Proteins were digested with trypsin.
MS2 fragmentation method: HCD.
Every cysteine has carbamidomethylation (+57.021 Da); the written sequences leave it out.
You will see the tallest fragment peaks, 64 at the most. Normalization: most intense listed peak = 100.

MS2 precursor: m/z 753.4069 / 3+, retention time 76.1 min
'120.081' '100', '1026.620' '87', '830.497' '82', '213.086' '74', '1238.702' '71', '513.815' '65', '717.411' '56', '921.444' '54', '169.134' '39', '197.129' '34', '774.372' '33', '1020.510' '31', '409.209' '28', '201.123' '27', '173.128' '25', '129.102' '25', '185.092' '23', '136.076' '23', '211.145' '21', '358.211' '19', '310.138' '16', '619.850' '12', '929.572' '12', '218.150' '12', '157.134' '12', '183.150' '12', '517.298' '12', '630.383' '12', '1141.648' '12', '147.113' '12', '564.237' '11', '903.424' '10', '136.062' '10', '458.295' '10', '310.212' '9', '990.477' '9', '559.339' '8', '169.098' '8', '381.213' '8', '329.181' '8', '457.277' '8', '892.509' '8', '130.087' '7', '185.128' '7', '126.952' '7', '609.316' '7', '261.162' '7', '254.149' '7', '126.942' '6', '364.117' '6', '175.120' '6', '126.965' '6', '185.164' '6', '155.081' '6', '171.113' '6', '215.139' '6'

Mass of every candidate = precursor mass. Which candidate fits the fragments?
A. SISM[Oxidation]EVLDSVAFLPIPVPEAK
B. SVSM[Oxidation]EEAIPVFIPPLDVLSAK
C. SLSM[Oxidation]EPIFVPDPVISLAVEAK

C: SLSM[Oxidation]EPIFVPDPVISLAVEAK. Matched b and y fragment ions: 4 for A, 2 for B and 17 for C.

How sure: 0.99
Labelled peaks:
- 120.081: F immonium
- 1026.620: y10
- 830.497: y8
- 213.086: int PD
- 1238.702: y12
- 513.815: y10++
- 717.411: y7
- 921.444: b8
- 169.134: int VP-CO
- 197.129: int VP
- 774.372: b7
- 1020.510: b9
- 409.209: int VPDP
- 201.123: b2
- 173.128: a2
- 129.102: y1-H2O
- 185.092: int PD-CO
- 211.145: int PI
- 358.211: int PIF
- 310.138: int PDP
- 619.850: y12++
- 929.572: y9
- 218.150: y2
- 157.134: int LA-CO
- 183.150: int PI-CO
- 517.298: y5
- 630.383: y6
- 1141.648: y11
- 147.113: y1
- 564.237: b5
- 903.424: b8-H2O
- 310.212: int PVI
- 329.181: y3-H2O
- 130.087: y1-NH3
- 185.128: int LA
- 261.162: int IF
- 364.117: int SM[Oxidation]E
- 171.113: int AV